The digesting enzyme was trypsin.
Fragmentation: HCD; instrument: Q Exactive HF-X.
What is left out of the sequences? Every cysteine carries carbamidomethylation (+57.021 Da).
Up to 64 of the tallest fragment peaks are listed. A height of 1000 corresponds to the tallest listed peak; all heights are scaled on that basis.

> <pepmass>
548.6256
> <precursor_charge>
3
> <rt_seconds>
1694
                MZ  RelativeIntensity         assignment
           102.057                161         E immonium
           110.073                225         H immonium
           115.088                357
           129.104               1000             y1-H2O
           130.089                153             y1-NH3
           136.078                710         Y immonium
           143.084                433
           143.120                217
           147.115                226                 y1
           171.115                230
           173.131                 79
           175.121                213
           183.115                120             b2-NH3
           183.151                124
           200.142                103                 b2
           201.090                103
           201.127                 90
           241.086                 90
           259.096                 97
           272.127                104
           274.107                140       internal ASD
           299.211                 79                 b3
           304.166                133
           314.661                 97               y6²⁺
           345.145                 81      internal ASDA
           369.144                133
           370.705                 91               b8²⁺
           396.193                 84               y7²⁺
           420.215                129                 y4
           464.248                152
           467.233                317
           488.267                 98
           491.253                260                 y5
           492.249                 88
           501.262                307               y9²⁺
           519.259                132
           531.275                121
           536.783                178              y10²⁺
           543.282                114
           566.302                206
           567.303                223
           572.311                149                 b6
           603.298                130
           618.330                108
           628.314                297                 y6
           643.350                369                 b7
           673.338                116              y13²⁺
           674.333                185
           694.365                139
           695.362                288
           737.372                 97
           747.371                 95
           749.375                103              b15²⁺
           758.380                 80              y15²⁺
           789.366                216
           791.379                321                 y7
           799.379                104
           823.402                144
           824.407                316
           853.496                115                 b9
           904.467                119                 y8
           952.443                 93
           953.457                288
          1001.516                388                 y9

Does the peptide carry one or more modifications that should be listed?
No reportable modification.

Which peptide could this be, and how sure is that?
KAVASDAPIYHASGEK
Est. probability: 0.99
Other possibilities: -
Likely co-fragmented peptide: AAEEQVYER/2 at m/z 547.77, with 143.084 [b2] | 175.121 [y1] | 272.127 [b3] | 304.166 [y2] | 467.233 [y3] | 566.302 [y4] | 694.365 [y5] | 823.402 [y6] | 952.443 [y7]